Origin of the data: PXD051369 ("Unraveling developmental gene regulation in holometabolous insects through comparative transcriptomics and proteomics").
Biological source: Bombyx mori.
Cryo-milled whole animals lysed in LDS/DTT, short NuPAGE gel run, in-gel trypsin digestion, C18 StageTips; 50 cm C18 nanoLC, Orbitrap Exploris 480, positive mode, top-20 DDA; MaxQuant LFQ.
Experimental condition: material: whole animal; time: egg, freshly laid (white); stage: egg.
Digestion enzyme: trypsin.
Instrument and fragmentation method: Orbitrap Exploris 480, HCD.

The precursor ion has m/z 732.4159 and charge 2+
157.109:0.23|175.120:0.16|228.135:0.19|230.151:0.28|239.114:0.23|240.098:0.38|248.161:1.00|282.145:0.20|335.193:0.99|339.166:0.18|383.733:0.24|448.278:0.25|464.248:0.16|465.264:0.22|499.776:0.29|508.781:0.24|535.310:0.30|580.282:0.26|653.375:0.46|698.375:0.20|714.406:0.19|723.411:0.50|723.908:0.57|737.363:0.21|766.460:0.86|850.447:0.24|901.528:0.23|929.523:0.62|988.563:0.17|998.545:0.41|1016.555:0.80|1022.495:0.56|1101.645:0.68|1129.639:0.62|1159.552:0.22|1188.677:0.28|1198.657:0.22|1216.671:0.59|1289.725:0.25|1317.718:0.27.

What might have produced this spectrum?
RPAQSILYSLSTK, near certain

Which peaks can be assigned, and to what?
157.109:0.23 ?|175.120:0.16 ?|228.135:0.19 ?|230.151:0.28 y2-H2O|239.114:0.23 ?|240.098:0.38 ?|248.161:1.00 y2|282.145:0.20 ?|335.193:0.99 y3|339.166:0.18 ?|383.733:0.24 b7^2+|448.278:0.25 y4|464.248:0.16 ?|465.264:0.22 b8^2+|499.776:0.29 b9-H2O^2+|508.781:0.24 b9^2+|535.310:0.30 y5|580.282:0.26 ?|653.375:0.46 b6|698.375:0.20 y6|714.406:0.19 ?|723.411:0.50 prec-H2O^2+|723.908:0.57 prec-NH3^2+|737.363:0.21 ?|766.460:0.86 b7|850.447:0.24 ?|901.528:0.23 a8|929.523:0.62 b8|988.563:0.17 a9|998.545:0.41 b9-H2O|1016.555:0.80 b9|1022.495:0.56 ?|1101.645:0.68 a10|1129.639:0.62 b10|1159.552:0.22 ?|1188.677:0.28 a11|1198.657:0.22 b11-H2O|1216.671:0.59 b11|1289.725:0.25 a12|1317.718:0.27 b12.

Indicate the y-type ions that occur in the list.
y2, y3, y4, y5 and y6.

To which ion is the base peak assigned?
The ion at m/z 248.161 is y2, corresponding to the last 2 residues (TK), charge 1+.

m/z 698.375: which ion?
The annotation at m/z 698.375 is y6, which stands for the last 6 residues (YSLSTK), charge 1+.

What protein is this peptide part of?
Vitellogenin (VG, Q27309), residues 316 to 328; the same sequence is also encoded elsewhere (other genes: 1).